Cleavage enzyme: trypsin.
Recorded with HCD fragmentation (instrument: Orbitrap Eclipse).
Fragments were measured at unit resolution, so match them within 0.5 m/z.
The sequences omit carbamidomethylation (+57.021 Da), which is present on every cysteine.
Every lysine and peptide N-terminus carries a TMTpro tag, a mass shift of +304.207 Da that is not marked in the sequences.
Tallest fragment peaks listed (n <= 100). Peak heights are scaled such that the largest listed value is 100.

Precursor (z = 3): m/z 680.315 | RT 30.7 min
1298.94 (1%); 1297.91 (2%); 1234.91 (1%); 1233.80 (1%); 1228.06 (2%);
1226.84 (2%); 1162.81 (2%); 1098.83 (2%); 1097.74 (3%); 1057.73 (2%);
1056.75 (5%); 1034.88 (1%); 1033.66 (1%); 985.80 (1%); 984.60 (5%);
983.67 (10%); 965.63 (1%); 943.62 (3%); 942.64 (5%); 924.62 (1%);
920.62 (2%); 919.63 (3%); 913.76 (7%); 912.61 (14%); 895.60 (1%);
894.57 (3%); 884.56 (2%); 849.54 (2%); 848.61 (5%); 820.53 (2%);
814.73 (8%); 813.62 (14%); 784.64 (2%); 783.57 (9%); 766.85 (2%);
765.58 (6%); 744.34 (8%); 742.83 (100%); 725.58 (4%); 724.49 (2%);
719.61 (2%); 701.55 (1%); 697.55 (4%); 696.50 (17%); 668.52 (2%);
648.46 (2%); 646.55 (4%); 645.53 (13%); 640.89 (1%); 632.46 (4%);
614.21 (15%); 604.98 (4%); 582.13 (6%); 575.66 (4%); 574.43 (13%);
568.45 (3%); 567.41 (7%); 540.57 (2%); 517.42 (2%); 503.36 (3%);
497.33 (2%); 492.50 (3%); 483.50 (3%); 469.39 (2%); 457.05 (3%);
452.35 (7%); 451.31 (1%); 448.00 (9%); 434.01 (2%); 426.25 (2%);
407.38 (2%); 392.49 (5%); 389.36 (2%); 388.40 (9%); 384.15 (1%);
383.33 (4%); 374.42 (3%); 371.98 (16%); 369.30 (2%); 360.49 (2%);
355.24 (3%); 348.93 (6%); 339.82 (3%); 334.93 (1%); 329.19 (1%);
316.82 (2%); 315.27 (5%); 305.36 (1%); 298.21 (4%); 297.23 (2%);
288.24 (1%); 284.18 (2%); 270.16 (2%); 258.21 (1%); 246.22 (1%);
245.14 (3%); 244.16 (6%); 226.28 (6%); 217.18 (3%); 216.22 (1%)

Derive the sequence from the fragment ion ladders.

The precursor's neutral mass is 2037.923 Da, given m/z 680.315 and charge 3+.

y series, read from the C-terminus, beginning at water plus a proton (19.018):
y(n) 388.40: +369.38 = a gap, left open
y(n) 517.42: +129.02 = E
y(n) 574.43: +57.01 = G
y(n) 645.53: +71.10 = A
y(n) 813.62: +168.09 = a gap that fits A + P (order open)
y(n) 942.64: +129.02 = E
y(n) 1056.75: +114.11 = N
From the end of the y ladder to the whole peptide (MH+): 982.18 = a gap, left open

b series, N-terminal residue first, counted from a proton (1.007):
b1 452.35: +451.34 = tentatively F, or M(+15.99), after taking off the terminal +304.21
b2 567.41: +115.06 = D
b3 696.50: +129.09 = E
b4 783.57: +87.07 = S
b5 912.61: +129.04 = E
b6 983.67: +71.06 = A
b7 1097.74: +114.07 = N
b8 1226.84: +129.10 = E

Partial sequence: (451.34 Da)DESEANE(168.09 Da)AGE(369.38 Da).

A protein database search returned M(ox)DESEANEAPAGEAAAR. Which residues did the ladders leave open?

- (tmtpro)-M(ox): calculated 451.243, observed 451.34
- AP: calculated 168.090, observed 168.09
- AAAR: calculated 369.212, observed 369.38
Whole peptide: calculated 2037.923 Da, measured 2037.923.

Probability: 99%
Marked peaks: y(4) at 388.40; y(5) at 517.42; y(6) at 574.43; y(7) at 645.53; y(8)(2+) at 371.98; y(9) at 813.62; y(9)(2+) at 407.38; y(10) at 942.64; y(11) at 1056.75; b(1) at 452.35; b(2) at 567.41; b(3) at 696.50; b(4) at 783.57; b(5) at 912.61; b(6) at 983.67; b(7) at 1097.74; b(8) at 1226.84; b(8)(2+) at 614.21; b(4)-H2O at 765.58; b(5)-H2O at 894.57; b(8)-H2O(2+) at 604.98; y(4) iso1 at 389.36; b(2) iso1 at 568.45; y(7) iso1 at 646.55; b(3) iso1 at 697.55; b(4) iso1 at 784.64; y(9) iso1 at 814.73; b(5)-H2O iso1 at 895.60; b(5) iso1 at 913.76; y(10) iso1 at 943.62; b(6) iso1 at 984.60; y(11) iso1 at 1057.73; b(7) iso1 at 1098.83